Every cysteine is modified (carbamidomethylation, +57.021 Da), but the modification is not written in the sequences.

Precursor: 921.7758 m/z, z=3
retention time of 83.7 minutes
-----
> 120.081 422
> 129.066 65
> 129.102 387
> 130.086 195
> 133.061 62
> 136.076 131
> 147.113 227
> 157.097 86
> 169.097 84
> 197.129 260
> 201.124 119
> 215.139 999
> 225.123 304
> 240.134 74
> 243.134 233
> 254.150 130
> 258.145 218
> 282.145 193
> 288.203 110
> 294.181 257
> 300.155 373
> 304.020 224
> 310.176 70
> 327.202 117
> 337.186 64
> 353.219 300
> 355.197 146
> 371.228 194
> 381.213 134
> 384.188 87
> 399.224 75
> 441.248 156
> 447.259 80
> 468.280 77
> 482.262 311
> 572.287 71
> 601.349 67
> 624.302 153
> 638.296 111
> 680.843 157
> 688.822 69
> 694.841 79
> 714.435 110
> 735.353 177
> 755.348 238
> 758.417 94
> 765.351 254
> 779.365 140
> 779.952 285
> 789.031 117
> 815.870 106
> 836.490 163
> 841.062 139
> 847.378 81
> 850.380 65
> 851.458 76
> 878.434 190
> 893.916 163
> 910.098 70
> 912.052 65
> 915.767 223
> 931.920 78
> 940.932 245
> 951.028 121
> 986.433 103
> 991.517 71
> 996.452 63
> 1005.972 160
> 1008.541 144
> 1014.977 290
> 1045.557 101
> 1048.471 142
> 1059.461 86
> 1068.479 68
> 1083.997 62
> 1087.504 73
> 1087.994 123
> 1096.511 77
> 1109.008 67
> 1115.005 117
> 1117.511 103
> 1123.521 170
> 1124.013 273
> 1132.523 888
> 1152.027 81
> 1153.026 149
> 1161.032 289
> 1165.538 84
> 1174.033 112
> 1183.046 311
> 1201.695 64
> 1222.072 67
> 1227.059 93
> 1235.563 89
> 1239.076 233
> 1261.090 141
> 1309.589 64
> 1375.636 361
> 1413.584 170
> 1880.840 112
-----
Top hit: EIGVTPASQPGSIIPNSNLDYMFFK + a potassium ion in place of a proton (+37.956 Da) (site open) (prob. 90%)
From protein: NACHT, LRR and PYD domains-containing protein 11 (NLRP11, P59045); Protein positions: 990-1014; Observed mass: 2762.306 Da
Peak labels: 120.081 imm F; 129.102 y1-H2O; 130.086 y1-NH3; 136.076 imm Y; 147.113 y1; 157.097 internal GV; 169.097 internal PA; 201.124 internal VT; 215.139 a2; 225.123 b2-H2O; 240.134 internal GVT-H2O; 243.134 b2; 258.145 internal GVT; 282.145 b3-H2O; 294.181 y2; 300.155 b3; 355.197 internal GVTP; 371.228 a4; 381.213 b4-H2O; 384.188 internal PASQ; 399.224 b4; 441.248 y3; 468.280 internal PGSII; 482.262 b5-H2O; 572.287 y4; 735.353 y5; 841.062 y23³⁺; 915.767 precursor-H2O³⁺; 931.920 y16-H2O²⁺; 940.932 y16²⁺; 996.452 y17-NH3²⁺; 1048.471 y18²⁺; 1083.997 y19²⁺; 1123.521 y20-H2O²⁺; 1124.013 y20-NH3²⁺; 1132.523 y20²⁺; 1174.033 y21-H2O²⁺; 1183.046 y21²⁺; 1261.090 y23²⁺; 1413.584 y11; 1880.840 y16

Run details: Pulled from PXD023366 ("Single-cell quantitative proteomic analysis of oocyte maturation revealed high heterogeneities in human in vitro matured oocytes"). The sample analysed here came from Homo sapiens. The sample: material: oocyte (single cell); time: germinal vesicle stage; treatment: none (immature). Proteolysis was carried out with trypsin. Fragmentation by HCD; spectra measured on Q Exactive HF.